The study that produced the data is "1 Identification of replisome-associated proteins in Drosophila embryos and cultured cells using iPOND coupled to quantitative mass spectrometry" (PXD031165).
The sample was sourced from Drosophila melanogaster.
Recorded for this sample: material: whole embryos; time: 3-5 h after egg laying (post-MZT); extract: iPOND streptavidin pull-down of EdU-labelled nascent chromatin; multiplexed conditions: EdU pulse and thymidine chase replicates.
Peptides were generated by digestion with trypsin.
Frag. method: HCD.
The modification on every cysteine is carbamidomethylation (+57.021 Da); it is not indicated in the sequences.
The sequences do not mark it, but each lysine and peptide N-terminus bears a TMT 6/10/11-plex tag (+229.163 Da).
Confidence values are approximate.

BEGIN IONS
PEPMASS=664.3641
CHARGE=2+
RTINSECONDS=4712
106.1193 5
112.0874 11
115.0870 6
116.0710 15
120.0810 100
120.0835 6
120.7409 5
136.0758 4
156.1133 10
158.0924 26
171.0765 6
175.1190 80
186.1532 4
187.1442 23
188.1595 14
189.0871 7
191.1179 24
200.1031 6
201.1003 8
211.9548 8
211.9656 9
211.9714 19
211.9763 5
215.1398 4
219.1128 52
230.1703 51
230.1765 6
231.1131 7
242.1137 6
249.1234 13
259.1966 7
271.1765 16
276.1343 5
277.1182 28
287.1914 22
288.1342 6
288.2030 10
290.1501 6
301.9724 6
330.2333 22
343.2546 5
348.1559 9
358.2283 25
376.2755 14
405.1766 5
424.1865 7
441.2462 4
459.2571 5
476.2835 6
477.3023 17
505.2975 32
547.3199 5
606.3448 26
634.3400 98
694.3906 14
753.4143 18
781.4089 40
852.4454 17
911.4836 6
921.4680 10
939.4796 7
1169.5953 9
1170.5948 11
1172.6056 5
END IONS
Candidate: GAFEFASTIR (99%)
Molecular formula: C58[13C]4H95N14[15N]O17; Precursor mass error: +0.1 ppm; Intensity explained: 79%; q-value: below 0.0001; Protein: Symplekin (Sym, Q8MSU4); Location: 304-313; Organism: Drosophila melanogaster; Order not shown by the fragments: none
Peak labels:
  112.09 imm R-NH3
  120.08 imm F
  158.09 y1-NH3+
  171.08 internal ST-H2O
  175.12 y1+
  187.14 internal TI-CO
  189.09 internal ST
  191.12 internal AF-CO
  215.14 internal TI
  219.11 internal AF
  230.17 whole tag
  249.12 internal FE-CO
  259.20 a1+
  271.18 y2-NH3+
  277.12 internal FE
  287.19 b1+
  288.20 y2+
  330.23 a2+
  348.16 internal AFE
  358.23 b2+
  424.19 internal FEF
  459.26 y4-NH3+
  476.28 y4+
  477.30 a3+
  505.30 b3+
  547.32 y5+
  606.34 a4+
  634.34 b4+
  694.39 y6+
  753.41 a5+
  781.41 b5+
  852.45 b6+
  911.48 a7+
  921.47 b7-H2O+
  939.48 b7+